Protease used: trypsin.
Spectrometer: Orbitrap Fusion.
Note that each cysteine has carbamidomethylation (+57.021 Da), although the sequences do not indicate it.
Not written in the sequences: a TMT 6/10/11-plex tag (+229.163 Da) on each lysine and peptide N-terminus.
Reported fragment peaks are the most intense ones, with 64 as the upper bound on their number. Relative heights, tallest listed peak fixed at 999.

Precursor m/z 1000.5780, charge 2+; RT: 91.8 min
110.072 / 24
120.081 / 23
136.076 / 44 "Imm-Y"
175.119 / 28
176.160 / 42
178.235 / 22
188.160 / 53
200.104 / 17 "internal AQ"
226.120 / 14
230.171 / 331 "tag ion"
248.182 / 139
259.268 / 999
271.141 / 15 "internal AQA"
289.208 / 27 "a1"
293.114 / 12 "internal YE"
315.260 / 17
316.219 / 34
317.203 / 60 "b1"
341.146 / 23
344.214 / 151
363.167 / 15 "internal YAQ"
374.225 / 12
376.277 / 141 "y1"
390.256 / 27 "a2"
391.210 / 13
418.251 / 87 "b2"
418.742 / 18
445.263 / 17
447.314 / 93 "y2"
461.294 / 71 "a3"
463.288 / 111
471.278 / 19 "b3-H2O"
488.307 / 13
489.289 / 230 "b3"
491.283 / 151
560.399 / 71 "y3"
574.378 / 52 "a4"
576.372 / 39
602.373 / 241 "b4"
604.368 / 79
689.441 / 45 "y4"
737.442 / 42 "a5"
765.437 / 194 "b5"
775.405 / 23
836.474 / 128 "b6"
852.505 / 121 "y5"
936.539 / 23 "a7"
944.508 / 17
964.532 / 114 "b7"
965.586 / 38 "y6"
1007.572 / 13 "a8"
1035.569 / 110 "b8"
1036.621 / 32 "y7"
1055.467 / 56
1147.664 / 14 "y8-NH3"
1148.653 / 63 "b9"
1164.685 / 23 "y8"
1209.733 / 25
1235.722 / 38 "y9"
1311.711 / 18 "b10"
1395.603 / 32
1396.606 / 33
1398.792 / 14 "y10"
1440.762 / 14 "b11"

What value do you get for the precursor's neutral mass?
Applying (m/z − 1.00728) × 2 yields 1999.141 Da.

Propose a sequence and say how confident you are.
STALYAQAIYELAK
Estimated confidence: 0.99

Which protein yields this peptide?
Putative dipeptidase YtjP (ytjP, O34944), residues 450 to 463.

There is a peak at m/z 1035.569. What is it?
At m/z 1035.569: b8, corresponding to the first 8 residues (STALYAQA), charge 1+.